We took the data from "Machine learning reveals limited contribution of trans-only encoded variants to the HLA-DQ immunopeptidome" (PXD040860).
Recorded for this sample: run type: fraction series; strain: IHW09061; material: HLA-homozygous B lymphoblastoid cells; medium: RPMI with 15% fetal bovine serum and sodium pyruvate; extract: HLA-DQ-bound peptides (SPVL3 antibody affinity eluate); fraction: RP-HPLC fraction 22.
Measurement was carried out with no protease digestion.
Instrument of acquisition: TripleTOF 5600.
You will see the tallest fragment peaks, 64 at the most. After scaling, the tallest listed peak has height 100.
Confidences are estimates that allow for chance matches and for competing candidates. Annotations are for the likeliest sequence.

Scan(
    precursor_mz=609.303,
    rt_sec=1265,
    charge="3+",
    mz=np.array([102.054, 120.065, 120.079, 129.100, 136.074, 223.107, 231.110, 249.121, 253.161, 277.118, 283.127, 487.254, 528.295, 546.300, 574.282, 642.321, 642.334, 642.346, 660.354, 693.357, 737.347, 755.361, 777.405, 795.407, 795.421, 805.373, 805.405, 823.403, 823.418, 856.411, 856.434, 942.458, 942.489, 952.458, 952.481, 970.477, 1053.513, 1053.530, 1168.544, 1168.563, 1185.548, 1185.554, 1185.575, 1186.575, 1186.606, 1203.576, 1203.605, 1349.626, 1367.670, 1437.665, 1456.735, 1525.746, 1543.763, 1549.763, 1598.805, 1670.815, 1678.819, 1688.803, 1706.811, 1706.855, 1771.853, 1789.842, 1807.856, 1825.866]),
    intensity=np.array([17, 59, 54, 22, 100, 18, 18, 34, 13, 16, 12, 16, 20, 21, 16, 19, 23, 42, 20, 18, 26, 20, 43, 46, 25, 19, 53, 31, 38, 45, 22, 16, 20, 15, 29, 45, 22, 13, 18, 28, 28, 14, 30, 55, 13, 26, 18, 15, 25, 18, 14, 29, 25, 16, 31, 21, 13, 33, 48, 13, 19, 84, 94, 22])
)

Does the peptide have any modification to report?
No, nothing to report.

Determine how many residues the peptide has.
It has 15 residues.

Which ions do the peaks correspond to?
mz,ion
120.065,y1 +T
283.127,y2 +Y
755.361,y7
856.411,y8 +T
1549.763,y13
277.118,b2 +EF
546.300,b4 +LR
660.354,b5 +N
823.403,b6 +Y
970.477,b7 +F
1186.575,b9 +TD
693.357,b11(2+) +KA
1456.735,b12 +A
1543.763,b13 +S
1706.811,b14 +Y
737.347,y7-H2O
1678.819,y14-H2O
528.295,b4-H2O
642.334,b5-H2O
805.405,b6-H2O
952.458,b7-H2O
1053.513,b8-H2O
1168.544,b9-H2O
1367.670,b11-H2O
1525.746,b13-H2O
1688.803,b14-H2O
102.054,a1
249.121,a2
795.421,a6
942.489,a7
1825.866,prec
120.079,Imm-F
136.074,Imm-Y

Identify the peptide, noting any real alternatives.
1. EFLRNYFTDKAASYT	confident

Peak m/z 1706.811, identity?
The peak at m/z 1706.811 belongs to b14, i.e. the first 14 residues (EFLRNYFTDKAASY), charge 1+.